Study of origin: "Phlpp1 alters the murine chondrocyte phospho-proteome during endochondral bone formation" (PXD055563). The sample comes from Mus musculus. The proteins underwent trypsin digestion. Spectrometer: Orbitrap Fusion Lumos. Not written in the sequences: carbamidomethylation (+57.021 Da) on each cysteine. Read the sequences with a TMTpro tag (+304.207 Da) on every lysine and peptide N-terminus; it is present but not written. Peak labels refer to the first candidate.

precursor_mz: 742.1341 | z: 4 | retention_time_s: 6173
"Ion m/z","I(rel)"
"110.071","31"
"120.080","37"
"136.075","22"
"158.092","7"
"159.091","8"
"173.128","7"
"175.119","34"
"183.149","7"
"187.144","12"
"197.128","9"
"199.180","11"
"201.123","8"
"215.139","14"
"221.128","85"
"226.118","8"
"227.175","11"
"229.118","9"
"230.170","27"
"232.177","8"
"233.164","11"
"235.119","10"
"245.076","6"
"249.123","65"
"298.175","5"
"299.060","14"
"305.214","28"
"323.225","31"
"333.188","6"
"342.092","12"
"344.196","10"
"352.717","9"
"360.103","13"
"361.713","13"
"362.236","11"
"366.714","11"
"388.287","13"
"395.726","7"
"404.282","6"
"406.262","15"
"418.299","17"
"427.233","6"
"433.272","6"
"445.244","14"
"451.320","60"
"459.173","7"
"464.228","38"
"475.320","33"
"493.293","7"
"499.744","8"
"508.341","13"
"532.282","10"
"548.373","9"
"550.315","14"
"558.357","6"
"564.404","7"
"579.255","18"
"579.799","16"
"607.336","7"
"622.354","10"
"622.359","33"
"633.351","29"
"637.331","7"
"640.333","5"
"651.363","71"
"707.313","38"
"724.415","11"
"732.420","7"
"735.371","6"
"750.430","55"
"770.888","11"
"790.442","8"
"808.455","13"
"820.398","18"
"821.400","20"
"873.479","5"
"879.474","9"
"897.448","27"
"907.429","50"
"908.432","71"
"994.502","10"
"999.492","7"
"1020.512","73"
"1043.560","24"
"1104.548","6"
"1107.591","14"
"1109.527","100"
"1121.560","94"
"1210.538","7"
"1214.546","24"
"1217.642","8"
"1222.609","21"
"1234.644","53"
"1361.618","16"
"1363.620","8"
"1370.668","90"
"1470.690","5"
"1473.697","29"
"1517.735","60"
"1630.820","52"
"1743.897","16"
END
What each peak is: {"imm F": 120.080, "y1-NH3": 158.092, "y1": 175.119, "cleaved tag": 305.214, "int EDD-H2O": 342.092, "int EDD": 360.103, "b1": 406.262, "int VEDD": 459.173, "b2": 493.293, "b3": 550.315, "y6++": 579.799, "b4-H2O": 633.351, "b4": 651.363, "b5-H2O": 732.420, "b5": 750.430, "b6": 879.474, "b7": 994.502, "y5": 1043.560, "b8": 1109.527, "b9": 1222.609, "y8": 1370.668, "y9": 1517.735, "y10": 1630.820, "y11": 1743.897}
Likeliest peptide: TSGTVEDDLIIFPDDCEFKR - high
Modified residues: only the fixed ones; Formula: C118[13C]14H207N27[15N]4O43S; Theoretical neutral mass: 2964.5036 Da; Precursor mass error: +1.2 ppm; Cleavages seen: 15 of 19; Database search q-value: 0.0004; Neutral mass: 2964.507 Da